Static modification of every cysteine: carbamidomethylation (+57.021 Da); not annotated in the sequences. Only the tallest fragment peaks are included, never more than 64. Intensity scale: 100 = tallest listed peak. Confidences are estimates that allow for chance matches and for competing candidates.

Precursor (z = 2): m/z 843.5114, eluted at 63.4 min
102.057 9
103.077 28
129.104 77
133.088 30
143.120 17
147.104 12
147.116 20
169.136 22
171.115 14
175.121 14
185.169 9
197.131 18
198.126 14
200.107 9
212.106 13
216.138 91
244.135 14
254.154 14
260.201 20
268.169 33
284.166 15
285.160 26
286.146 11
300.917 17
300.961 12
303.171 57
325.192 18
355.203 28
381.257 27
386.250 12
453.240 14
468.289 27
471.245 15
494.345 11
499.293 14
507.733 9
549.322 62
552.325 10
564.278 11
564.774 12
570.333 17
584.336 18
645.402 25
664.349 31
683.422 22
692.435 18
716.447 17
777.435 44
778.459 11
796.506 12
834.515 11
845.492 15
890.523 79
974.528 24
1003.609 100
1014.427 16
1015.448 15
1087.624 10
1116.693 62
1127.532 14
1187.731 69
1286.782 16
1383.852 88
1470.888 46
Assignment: SKSPVAIIILDGFGLR [very strong]
Calculated monoisotopic mass: 1684.9876 Da
Explained intensity: 64%
Backbone bonds with an ion: 10 of 15
Stretches of unproven order: S1-K2, P4-V5, G12-L15
Matched peaks: 175.121 y1 | 549.322 y5 | 664.349 y6 | 777.435 y7 | 890.523 y8 | 1003.609 y9 | 1116.693 y10 | 1187.731 y11 | 1383.852 y13 | 692.435 y13^2 | 1470.888 y14 | 216.138 b2 | 303.171 b3 | 499.293 b5 | 570.333 b6 | 796.506 b8 | 683.422 y13-18^2 | 198.126 b2-18 | 285.160 b3-18 | 286.146 b3-17 | 552.325 b6-18 | 834.515 parent-18^2 | 143.120 VA-28 internal | 169.136 PV-28 internal | 171.115 VA internal | 197.131 PV internal | 268.169 PVA internal | 284.166 SPV internal | 355.203 SPVA internal | 381.257 PVAI internal

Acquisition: The sample: material: bacterial cells; medium: meat simulation medium; time: exponential growth phase. Digest: trypsin. Instrument and fragmentation method: Q Exactive HF-X, HCD.